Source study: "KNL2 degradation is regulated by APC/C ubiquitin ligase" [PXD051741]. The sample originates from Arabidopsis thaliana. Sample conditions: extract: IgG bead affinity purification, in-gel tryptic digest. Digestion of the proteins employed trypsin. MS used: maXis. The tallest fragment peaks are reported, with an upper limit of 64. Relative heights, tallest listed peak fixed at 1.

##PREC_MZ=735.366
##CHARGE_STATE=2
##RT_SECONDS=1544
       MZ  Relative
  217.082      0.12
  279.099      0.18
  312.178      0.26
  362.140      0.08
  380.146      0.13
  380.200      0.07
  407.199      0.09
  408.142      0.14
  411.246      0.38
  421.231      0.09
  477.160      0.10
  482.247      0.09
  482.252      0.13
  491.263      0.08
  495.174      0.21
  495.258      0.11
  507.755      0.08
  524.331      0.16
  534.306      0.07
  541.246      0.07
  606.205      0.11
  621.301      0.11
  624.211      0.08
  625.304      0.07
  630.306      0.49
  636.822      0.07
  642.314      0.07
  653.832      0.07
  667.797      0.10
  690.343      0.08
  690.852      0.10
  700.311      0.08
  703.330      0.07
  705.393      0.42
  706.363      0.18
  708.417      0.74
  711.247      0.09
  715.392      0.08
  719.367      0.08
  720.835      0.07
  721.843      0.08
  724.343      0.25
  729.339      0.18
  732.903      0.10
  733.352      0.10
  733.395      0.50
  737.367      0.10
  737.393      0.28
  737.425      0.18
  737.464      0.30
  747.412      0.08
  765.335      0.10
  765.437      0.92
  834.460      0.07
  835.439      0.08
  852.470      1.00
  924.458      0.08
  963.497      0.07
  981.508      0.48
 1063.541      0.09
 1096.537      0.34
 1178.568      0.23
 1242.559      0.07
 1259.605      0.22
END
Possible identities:
1) YKDGDSVPLYANK 90%
Modifications: none; Chemical formula: C66H100N16O22; Calculated mass: 1468.7198 Da; Bonds covered: 5 of 12
Fragment assignments: 407.20 b3 | 495.26 y4 | 653.83 y12^2 | 705.39 y6 | 765.34 b7 | 1063.54 y10 | 1178.57 y11